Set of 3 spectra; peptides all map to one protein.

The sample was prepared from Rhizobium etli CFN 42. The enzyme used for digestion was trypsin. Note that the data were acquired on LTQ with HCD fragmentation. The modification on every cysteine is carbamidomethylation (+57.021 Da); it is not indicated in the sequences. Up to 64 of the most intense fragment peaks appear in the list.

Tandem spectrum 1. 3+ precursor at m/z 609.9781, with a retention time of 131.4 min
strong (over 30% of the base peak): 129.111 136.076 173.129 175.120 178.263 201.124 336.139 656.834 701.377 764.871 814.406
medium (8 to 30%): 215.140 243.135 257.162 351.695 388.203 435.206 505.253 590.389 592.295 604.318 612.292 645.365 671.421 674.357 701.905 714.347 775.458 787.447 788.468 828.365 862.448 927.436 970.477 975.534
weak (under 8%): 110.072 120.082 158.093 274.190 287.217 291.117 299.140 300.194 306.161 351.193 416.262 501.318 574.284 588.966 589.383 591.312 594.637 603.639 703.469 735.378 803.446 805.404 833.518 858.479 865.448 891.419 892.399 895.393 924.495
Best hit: SIVTDWRPGDPVWSGR (confidence 99%)
Peaks accounted for: 175.120 = y1, 505.253 = y4, 604.318 = y5, 701.377 = y6, 351.193 = y6^2, 970.477 = y9, 656.834 = y11^2, 714.347 = y12^2, 764.871 = y13^2, 814.406 = y14^2, 201.124 = b2, 300.194 = b3, 158.093 = y1-NH3, 805.404 = y14-H2O^2, 173.129 = a2

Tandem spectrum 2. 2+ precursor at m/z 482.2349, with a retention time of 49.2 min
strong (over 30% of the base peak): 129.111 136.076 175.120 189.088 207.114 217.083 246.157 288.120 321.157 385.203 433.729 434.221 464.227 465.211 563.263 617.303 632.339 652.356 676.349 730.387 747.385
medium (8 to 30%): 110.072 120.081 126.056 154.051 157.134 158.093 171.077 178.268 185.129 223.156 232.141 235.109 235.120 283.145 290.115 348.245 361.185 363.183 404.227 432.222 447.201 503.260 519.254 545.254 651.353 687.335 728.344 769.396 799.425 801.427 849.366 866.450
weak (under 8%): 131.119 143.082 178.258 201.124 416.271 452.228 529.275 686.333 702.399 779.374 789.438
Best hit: SEAIEAMGR (confidence 99%)
Peaks accounted for: 175.120 = y1, 232.141 = y2, 363.183 = y3, 434.221 = y4, 563.263 = y5, 676.349 = y6, 747.385 = y7, 217.083 = b2, 288.120 = b3, 158.093 = y1-NH3, 545.254 = y5-H2O, 189.088 = a2

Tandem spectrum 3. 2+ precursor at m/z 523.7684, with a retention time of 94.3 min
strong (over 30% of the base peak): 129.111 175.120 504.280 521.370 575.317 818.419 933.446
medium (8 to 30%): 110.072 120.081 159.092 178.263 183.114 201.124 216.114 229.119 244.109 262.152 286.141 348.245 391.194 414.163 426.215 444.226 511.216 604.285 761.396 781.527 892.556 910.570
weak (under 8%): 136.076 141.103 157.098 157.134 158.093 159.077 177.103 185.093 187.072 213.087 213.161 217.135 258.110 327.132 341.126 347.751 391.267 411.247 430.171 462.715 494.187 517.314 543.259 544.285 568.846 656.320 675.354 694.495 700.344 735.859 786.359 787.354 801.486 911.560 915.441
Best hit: LDGWAIESR (confidence 99%)
Peaks accounted for: 175.120 = y1, 262.152 = y2, 391.194 = y3, 504.280 = y4, 575.317 = y5, 761.396 = y6, 818.419 = y7, 933.446 = y8, 229.119 = b2, 286.141 = b3, 543.259 = b5, 158.093 = y1-NH3, 915.441 = y8-H2O, 201.124 = a2, 216.114 = internal-GW-CO, 244.109 = internal-GW, 430.171 = internal-DGWA, 159.092 = Imm-W

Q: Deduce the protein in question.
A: propionyl-CoA carboxylase (pccA, Q2K830).

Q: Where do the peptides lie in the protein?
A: LDGWAIESR (330-338), SEAIEAMGR (402-410), SIVTDWRPGDPVWSGR (534-549).

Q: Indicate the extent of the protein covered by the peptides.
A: Covered residues: 34/669 (5%).